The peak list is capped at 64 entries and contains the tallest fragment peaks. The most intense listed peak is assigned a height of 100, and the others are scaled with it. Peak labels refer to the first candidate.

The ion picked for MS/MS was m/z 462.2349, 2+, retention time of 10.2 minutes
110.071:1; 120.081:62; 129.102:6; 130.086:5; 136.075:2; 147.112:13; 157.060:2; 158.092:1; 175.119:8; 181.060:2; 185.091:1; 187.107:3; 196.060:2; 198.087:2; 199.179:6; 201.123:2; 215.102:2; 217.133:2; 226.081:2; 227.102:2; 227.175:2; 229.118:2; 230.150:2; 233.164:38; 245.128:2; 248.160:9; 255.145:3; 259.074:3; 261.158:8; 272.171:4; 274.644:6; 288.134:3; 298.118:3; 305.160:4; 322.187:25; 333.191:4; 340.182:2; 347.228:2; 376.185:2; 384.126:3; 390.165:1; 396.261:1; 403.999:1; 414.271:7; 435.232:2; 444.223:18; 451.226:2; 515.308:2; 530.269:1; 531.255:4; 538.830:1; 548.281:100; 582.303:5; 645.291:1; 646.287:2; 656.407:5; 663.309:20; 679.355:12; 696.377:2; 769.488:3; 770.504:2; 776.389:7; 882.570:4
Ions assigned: 175.12 -> y1, 322.19 -> y2, 451.23 -> y3, 548.28 -> y4, 274.64 -> y4^2+, 663.31 -> y5, 776.39 -> y6, 261.16 -> b2, 376.19 -> b3, 158.09 -> y1-NH3, 305.16 -> y2-NH3, 530.27 -> y4-H2O, 531.26 -> y4-NH3, 645.29 -> y5-H2O, 646.29 -> y5-NH3, 233.16 -> a2, 201.12 -> internal-LD-CO, 227.10 -> internal-PE, 229.12 -> internal-LD, 120.08 -> immonium F
Ranked matches:
* FLDPEFR - almost certain
PTMs: none | Elemental formula: C44H62N10O12 | Calculated monoisotopic mass: 922.4549 Da | Explained intensity: 66% | Measured neutral mass: 922.455 Da | Residues the ladder does not order: none

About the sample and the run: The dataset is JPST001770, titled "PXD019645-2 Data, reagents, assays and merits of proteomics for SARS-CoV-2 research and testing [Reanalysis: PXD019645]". Protease: trypsin. Spectra from Orbitrap Fusion Lumos.